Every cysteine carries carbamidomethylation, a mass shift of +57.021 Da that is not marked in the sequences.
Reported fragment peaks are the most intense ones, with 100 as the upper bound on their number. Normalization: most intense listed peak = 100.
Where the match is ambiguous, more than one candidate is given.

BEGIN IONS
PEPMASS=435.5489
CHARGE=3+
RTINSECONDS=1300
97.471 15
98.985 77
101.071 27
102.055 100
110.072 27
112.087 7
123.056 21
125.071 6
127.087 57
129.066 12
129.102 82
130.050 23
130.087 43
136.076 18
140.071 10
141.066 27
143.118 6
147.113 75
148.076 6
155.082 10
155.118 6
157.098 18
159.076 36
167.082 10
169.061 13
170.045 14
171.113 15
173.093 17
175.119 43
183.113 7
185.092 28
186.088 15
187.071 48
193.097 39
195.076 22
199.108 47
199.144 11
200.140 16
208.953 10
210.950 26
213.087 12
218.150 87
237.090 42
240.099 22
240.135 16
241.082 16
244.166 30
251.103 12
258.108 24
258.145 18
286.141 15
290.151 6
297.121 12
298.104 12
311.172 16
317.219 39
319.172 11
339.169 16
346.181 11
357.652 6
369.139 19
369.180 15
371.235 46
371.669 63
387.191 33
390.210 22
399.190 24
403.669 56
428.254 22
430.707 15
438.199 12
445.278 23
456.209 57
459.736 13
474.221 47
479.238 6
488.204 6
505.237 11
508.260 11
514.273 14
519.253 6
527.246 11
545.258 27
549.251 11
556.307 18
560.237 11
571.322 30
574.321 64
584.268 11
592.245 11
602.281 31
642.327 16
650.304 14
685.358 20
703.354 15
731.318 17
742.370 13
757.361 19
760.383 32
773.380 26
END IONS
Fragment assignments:
101.071 imm. Q
102.055 imm. E
129.102 y1-H2O+
130.087 y1-NH3+
147.113 y1+
185.092 b3-H2O++
200.140 y2-H2O+
218.150 y2+
240.099 internal AGE-H2O
240.135 b2-H2O+
258.108 internal AGE
258.145 b2+
317.219 y3+
357.652 b7-NH3++
369.180 b3-H2O+
387.191 b3+
428.254 y4-NH3+
445.278 y4+
456.209 b4-H2O+
459.736 y9++
474.221 b4+
527.246 b5-H2O+
545.258 b5+
556.307 y5-H2O+
574.321 y5+
584.268 b6-H2O+
602.281 b6+
685.358 y6-H2O+
703.354 y6+
731.318 b7+
742.370 y7-H2O+
760.383 y7+
Match: KEESAGEEQVAK
Certainty: 99%
Alternatives: none close
Mods: none
Formula: C53H89N15O23
Mass error: -0.5 ppm
Share of listed intensity explained: 43%
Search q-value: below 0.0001
Source protein: Neurofilament light polypeptide (Nefl, P08551)
Protein's organism: Mus musculus
Neutral mass: 1303.625 Da
Residues the ladder does not order: K1-E2

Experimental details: Material from Mus musculus was analysed. The sample was digested using trypsin. Spectra from Q Exactive Plus, fragmentation method HCD.